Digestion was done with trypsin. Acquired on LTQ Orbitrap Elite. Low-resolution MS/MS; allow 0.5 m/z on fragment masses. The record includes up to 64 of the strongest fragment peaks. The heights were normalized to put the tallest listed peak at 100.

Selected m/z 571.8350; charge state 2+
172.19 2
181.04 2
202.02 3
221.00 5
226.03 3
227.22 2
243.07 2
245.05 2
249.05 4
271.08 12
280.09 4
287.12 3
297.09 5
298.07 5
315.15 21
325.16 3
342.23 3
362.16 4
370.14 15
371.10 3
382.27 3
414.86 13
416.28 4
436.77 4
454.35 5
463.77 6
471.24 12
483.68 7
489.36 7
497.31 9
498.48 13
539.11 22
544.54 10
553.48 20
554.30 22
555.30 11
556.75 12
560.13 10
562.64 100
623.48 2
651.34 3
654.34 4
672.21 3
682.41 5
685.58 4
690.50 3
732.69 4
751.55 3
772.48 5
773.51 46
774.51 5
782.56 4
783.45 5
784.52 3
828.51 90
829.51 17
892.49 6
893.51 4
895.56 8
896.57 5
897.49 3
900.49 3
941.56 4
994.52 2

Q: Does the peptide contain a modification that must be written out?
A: Yes, a heavy SILAC label on R11.

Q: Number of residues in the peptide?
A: Residue count: 11.

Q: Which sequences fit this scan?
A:
* GNVVPSPLPTR(+6.02) (0.95)

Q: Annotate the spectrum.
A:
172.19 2 unknown
181.04 2 y(1)
202.02 3 unknown
221.00 5 unknown
226.03 3 unknown
227.22 2 unknown
243.07 2 a(3)
245.05 2 unknown
249.05 4 unknown
271.08 12 b(3)
280.09 4 unknown
287.12 3 unknown
297.09 5 unknown
298.07 5 unknown
315.15 21 unknown
325.16 3 unknown
342.23 3 a(4)
362.16 4 y(3)-NH3
370.14 15 b(4)
371.10 3 b(4) 13C
382.27 3 unknown
414.86 13 unknown
416.28 4 unknown
436.77 4 y(8)²⁺
454.35 5 unknown
463.77 6 unknown
471.24 12 unknown
483.68 7 unknown
489.36 7 unknown
497.31 9 unknown
498.48 13 unknown
539.11 22 unknown
544.54 10 unknown
553.48 20 unknown
554.30 22 b(6)
555.30 11 b(6) 13C
556.75 12 unknown
560.13 10 unknown
562.64 100 precursor-H2O²⁺
623.48 2 unknown
651.34 3 b(7)
654.34 4 unknown
672.21 3 unknown
682.41 5 unknown
685.58 4 unknown
690.50 3 unknown
732.69 4 unknown
751.55 3 unknown
772.48 5 unknown
773.51 46 y(7)
774.51 5 y(7) 13C
782.56 4 unknown
783.45 5 unknown
784.52 3 unknown
828.51 90 unknown
829.51 17 unknown
892.49 6 unknown
893.51 4 unknown
895.56 8 unknown
896.57 5 unknown
897.49 3 unknown
900.49 3 unknown
941.56 4 unknown
994.52 2 unknown

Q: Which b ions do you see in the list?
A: b3, b4, b6 and b7.

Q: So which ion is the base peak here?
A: The m/z 562.64 peak is precursor-H2O²⁺, meaning the whole peptide after loss of water.

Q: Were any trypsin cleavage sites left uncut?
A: No.